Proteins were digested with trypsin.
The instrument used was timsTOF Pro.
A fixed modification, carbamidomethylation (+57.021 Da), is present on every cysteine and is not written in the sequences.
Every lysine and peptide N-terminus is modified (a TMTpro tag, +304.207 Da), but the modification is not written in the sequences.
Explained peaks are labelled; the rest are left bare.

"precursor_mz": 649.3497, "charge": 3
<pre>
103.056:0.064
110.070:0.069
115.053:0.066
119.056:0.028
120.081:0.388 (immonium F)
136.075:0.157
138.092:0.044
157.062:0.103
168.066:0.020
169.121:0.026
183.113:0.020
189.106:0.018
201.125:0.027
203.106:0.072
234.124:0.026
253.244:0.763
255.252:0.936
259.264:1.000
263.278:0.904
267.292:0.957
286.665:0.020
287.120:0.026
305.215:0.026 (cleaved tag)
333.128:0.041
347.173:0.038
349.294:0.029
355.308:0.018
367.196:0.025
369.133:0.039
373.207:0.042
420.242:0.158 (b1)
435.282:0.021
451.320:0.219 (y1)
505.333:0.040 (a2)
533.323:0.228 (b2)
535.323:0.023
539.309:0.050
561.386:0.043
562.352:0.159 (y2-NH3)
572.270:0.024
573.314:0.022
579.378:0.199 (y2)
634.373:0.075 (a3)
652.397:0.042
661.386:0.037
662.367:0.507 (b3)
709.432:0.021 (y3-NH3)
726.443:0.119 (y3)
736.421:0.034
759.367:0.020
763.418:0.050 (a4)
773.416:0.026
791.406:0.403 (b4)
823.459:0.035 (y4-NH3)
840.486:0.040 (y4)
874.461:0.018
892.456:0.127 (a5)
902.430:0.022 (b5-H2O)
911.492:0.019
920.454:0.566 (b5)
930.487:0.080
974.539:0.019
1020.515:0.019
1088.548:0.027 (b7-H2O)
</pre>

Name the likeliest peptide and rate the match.
DLEEEVSNFQK (0.99)